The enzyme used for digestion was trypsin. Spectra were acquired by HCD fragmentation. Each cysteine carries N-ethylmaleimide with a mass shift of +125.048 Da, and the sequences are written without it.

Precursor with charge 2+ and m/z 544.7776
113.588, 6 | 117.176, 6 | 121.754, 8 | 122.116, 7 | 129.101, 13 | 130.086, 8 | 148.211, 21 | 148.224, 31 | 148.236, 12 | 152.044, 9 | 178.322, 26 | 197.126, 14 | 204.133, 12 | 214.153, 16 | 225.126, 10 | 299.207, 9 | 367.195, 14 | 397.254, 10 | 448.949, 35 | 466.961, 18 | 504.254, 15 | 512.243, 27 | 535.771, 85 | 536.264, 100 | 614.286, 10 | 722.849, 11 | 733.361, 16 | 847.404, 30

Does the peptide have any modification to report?
Nope.

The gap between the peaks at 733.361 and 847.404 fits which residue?
The gap amounts to 114.043; the matching residue is asparagine (N) at residue mass 114.043.

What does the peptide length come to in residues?
A total of 9 residues.

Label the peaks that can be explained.
y1-H2O 129.10 | y1-NH3 130.09 | y2 204.13 | a2 214.15 | b2-NH3 225.13 | y3 367.20 | y4 504.25 | precursor-H2O^2 535.77 | precursor-NH3^2 536.26 | y6 733.36 | y7 847.40

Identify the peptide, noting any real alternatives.
QINTQHYGK [secure]

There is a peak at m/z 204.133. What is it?
That peak, m/z 204.133, is y2: the last 2 residues (GK), charge 1+.